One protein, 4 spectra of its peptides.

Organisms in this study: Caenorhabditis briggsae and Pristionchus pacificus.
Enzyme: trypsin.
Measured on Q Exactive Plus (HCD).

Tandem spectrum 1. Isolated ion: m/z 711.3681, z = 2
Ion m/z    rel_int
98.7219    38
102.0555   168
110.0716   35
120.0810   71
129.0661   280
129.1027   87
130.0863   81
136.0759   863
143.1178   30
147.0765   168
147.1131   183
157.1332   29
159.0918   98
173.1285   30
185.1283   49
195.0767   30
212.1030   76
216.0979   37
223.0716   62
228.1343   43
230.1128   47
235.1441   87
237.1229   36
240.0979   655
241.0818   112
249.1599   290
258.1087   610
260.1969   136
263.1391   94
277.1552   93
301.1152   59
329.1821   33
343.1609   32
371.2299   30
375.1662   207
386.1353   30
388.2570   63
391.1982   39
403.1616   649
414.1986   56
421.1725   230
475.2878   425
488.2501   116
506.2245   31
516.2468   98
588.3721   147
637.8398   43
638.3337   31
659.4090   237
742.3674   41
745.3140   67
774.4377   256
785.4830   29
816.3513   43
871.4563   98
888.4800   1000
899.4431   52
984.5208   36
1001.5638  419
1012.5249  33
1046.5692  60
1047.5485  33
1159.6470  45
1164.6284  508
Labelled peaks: y1 +K = 147.11, y2 +L = 260.20, y3 +Q = 388.26, y4 +S = 475.29, y5 +I = 588.37, y6 +A = 659.41, y7 +D = 774.44, y8 +N = 888.48, y9 +I = 1001.56, y10 +Y = 1164.63, b2 +EQ = 258.11, b3 +Y = 421.17, y1-H2O = 129.10, y1-NH3 = 130.09, y3-NH3 = 371.23, y8-NH3 = 871.46, y11-H2O++ = 637.84, y11-NH3++ = 638.33, b2-H2O = 240.10, b2-NH3 = 241.08, b3-H2O = 403.16, b4-H2O = 516.25, b6-H2O = 745.31, b7-H2O = 816.35, a1 = 102.06, a2 = 230.11, int AI-CO = 157.13, int AI = 185.13, int SQ = 216.10, int IN = 228.13, int YI-CO = 249.16, int YI = 277.16, int NDA = 301.12, int ISQ = 329.18, int IND = 343.16, int YIN = 391.20, int INDA = 414.20, int YIND = 506.22, imm. Y = 136.08
Proposed sequence: EQYINDAISQLK (99%)

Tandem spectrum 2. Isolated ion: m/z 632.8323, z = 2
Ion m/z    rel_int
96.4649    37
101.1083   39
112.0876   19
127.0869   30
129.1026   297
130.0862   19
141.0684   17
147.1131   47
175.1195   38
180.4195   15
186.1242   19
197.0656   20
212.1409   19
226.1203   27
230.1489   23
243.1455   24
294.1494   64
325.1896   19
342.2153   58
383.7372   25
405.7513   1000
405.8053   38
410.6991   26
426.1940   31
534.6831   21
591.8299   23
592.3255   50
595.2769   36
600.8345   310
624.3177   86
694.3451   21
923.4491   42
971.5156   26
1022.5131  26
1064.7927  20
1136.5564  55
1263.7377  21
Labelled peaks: y1 +K = 147.11, y2 +M[Oxidation] = 294.15, y5 +ATE = 595.28, y6 +V = 694.35, y8 +QT = 923.45, y9 +V = 1022.51, y10 +N = 1136.56, b2 +KN = 243.15, b3 +V = 342.22, b9 = 971.52, y1-H2O = 129.10, y1-NH3 = 130.09, y2-CH4SO = 230.15, b2-NH3 = 226.12, b3-NH3 = 325.19, a1 = 101.11, precursor-CH4SO++ = 600.83, precursor-NH3++ = 624.32
Proposed sequence: KNVQTVATEM[Oxidation]K (99%)

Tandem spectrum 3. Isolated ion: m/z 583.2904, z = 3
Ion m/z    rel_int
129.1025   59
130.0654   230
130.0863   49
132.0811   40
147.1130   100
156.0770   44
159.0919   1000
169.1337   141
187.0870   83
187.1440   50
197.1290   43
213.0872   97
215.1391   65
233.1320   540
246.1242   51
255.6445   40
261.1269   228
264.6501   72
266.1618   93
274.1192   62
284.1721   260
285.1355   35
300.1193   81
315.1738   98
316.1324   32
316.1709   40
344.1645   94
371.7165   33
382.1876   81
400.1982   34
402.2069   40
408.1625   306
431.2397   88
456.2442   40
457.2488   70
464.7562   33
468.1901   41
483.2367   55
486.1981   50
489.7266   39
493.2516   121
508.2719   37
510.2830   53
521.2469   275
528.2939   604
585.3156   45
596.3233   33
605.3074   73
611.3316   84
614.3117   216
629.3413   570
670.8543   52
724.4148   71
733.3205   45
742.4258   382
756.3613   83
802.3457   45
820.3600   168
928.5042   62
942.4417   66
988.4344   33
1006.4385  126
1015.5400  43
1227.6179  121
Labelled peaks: y1 +K = 147.11, y2 +H = 284.17, y3 +F = 431.24, y4 +P = 528.29, y4++ = 264.65, y5 +T = 629.34, y5++ = 315.17, y6 +L = 742.43, y6++ = 371.72, y7 +W = 928.50, y7++ = 464.76, y8 +S = 1015.54, y8++ = 508.27, y10 +PD = 1227.62, y10++ = 614.31, y11++ +I = 670.85, b2 +M[Oxidation]L = 261.13, b3 +M[Oxidation] = 408.16, b4 +I = 521.25, b6 +PD = 733.32, b7 +S = 820.36, b8 +W = 1006.44, y1-H2O = 129.10, y1-NH3 = 130.09, y2-H2O = 266.16, y4-H2O = 510.28, y5-H2O = 611.33, y6-H2O = 724.41, y7-NH3++ = 456.24, y10-H2O++ = 605.31, b2-CH4SO = 197.13, b3-CH4SO = 344.16, b4-CH4SO = 457.25, b7-CH4SO = 756.36, b7-H2O = 802.35, b8-CH4SO = 942.44, b8-H2O = 988.43, a2 = 233.13, a4 = 493.25, int LT-CO = 187.14, int PD = 213.09, int LT = 215.14, int SW-CO = 246.12, int SW = 274.12, int FH = 285.14, int PDS = 300.12, int PFH = 382.19, int TPFH = 483.24, int PDSW = 486.20, imm. W = 159.09
Proposed sequence: M[Oxidation]LM[Oxidation]IPDSWLTPFHK (99%)

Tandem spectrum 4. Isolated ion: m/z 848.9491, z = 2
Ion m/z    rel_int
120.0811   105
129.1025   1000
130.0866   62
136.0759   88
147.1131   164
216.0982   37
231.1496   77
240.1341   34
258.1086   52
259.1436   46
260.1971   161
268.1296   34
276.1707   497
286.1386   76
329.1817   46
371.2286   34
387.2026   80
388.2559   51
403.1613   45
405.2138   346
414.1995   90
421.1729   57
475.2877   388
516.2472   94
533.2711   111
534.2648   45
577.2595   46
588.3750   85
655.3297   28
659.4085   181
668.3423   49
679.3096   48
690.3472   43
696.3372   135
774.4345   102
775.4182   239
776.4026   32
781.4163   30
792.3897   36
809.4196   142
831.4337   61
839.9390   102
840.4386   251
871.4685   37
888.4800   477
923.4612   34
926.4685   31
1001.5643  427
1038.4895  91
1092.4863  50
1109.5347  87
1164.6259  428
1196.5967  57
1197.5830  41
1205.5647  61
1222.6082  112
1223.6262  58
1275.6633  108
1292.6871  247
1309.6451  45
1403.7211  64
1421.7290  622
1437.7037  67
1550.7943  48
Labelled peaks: y1 +K = 147.11, y2 +L = 260.20, y3 +Q = 388.26, y4 +S = 475.29, y5 +I = 588.38, y6 +A = 659.41, y7 +D = 774.43, y8 +N = 888.48, y9 +I = 1001.56, y10 +Y = 1164.63, y11 +Q = 1292.69, y12 +E = 1421.73, y13++ +K = 775.42, b2 +FK = 276.17, b3 +E = 405.21, b4 +Q = 533.27, b5 +Y = 696.34, b6 +I = 809.42, b7 +N = 923.46, b8 +D = 1038.49, b9 +A = 1109.53, b10 +I = 1222.61, b11 +S = 1309.65, b11++ = 655.33, b12 +Q = 1437.70, b13 +L = 1550.79, y1-H2O = 129.10, y1-NH3 = 130.09, y3-NH3 = 371.23, y11-NH3 = 1275.66, y12-H2O = 1403.72, b2-NH3 = 259.14, b3-H2O = 387.20, b4-NH3 = 516.25, b5-NH3 = 679.31, b6-NH3 = 792.39, a5 = 668.34, precursor-H2O++ = 839.94, precursor-NH3++ = 840.44, int SQ = 216.10, int EQ = 258.11, int ISQ = 329.18, int EQY-H2O = 403.16, int INDA = 414.20, int EQY = 421.17, imm. F = 120.08, imm. Y = 136.08
Proposed sequence: FKEQYINDAISQLK (99%)

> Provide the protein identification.
ATP synthase subunit b (WBGene00089743, A0A454Y653, Pristionchus pacificus).

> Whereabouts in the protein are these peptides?
MLMIPDSWLTPFHK (115-128), KNVQTVATEMK (244-254), FKEQYINDAISQLK (292-305), EQYINDAISQLK (294-305).

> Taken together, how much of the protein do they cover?
12% of the sequence (39 out of 312 residues).